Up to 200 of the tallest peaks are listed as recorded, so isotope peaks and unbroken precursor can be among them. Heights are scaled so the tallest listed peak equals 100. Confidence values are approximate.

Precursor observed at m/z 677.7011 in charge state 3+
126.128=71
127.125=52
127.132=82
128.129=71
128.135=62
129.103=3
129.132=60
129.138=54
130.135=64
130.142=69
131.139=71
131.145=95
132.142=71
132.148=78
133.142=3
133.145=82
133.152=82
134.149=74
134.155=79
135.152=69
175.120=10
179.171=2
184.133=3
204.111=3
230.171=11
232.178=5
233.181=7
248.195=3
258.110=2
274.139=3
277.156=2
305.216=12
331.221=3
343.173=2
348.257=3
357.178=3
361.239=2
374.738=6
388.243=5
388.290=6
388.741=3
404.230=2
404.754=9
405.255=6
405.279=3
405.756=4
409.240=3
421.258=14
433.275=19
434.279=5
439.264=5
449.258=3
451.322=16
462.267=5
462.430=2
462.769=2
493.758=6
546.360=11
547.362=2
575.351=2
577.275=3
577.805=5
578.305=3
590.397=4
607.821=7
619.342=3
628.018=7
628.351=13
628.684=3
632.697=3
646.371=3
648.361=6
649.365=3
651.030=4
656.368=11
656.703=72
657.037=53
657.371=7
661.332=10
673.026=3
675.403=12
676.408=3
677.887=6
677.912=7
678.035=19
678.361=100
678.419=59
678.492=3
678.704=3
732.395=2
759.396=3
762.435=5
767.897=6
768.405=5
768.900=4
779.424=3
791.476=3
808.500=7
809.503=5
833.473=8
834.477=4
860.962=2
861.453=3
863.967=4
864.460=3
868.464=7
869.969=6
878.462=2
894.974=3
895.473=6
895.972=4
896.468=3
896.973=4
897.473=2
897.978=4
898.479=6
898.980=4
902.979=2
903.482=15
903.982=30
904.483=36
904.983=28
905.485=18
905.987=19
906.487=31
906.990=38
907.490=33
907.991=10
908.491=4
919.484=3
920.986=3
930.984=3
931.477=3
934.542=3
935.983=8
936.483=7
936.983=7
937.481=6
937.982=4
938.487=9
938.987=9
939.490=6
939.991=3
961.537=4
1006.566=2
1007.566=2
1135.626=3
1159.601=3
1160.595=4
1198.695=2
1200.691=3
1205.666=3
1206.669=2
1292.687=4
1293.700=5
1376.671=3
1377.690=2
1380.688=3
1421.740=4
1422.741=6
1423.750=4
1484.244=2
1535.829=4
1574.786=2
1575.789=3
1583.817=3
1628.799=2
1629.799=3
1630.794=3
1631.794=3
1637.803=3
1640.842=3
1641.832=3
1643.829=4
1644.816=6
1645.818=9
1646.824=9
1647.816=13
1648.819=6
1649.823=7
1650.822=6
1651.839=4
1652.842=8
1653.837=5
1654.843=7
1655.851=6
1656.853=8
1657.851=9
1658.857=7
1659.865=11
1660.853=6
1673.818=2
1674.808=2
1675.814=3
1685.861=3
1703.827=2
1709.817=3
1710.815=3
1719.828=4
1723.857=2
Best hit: (tmtpro)-QLESAQM(ox)DSNRK(tmtpro), probability 99%
PTMs: a TMTpro tag on the N-terminus, oxidation on M7 and a TMTpro tag on K12 | Calculated mass: 2030.0712 Da | Bond coverage: 10 of 11 | Neutral mass: 2030.081 Da | Order not shown by the fragments: N10-R11
Annotation: tag reporter = 126.128, tag reporter = 127.125, tag reporter = 127.132, tag reporter = 128.129, tag reporter = 128.135, tag reporter = 129.132, tag reporter = 129.138, tag reporter = 130.135, tag reporter = 130.142, tag reporter = 131.139, tag reporter = 131.145, tag reporter = 132.142, tag reporter = 132.148, tag reporter = 133.142, tag reporter = 133.145, tag reporter = 133.152, tag reporter = 134.149, tag reporter = 134.155, tag reporter = 135.152, cleaved tag = 305.216, y3^2 = 361.239, y4^2 = 404.754, y4^2+i = 405.255, a1 = 405.279, y4^2+2i = 405.756, b1 = 433.275, b1+i = 434.279, y1 = 451.322, y5^2 = 462.267, y5^2+i = 462.769, b2 = 546.360, b2+i = 547.362, y2-NH3 = 590.397, precursor-CH4SO^3 = 656.368, b3 = 675.403, b3+i = 676.408, b4 = 762.435, y4-NH3 = 791.476, y4 = 808.500, y4+i = 809.503, b5 = 833.473, b5+i = 834.477, b6 = 961.537, y6-CH4SO = 1006.566, y6-CH4SO+i = 1007.566, b8-CH4SO = 1159.601, b8-CH4SO+i = 1160.595, y8-CH4SO = 1205.666, y8-CH4SO+i = 1206.669, y9-CH4SO = 1292.687, y9-CH4SO+i = 1293.700, y10-CH4SO = 1421.740

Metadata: The sample is from Mus musculus. The study examines how protein solubility changes in the mouse hippocampus during aging, profiling soluble and insoluble protein fractions. Samples from different ages and fractions were labelled with 18-plex TMT, pooled, and fractionated by basic pH reverse phase chromatography, so each run holds all conditions. Hippocampal tissue fractions run on short gels, in-gel trypsin digestion, TMT18-plex labelling, pooled, basic pH RP fractionation, nano C18 90 min gradient LC-MS/MS on Orbitrap Exploris 480, data-dependent HCD. The sample: run type: fraction series; material: hippocampus; fraction: 40. Proteolysis was carried out with trypsin. Spectra from Orbitrap Exploris 480, fragmentation method HCD.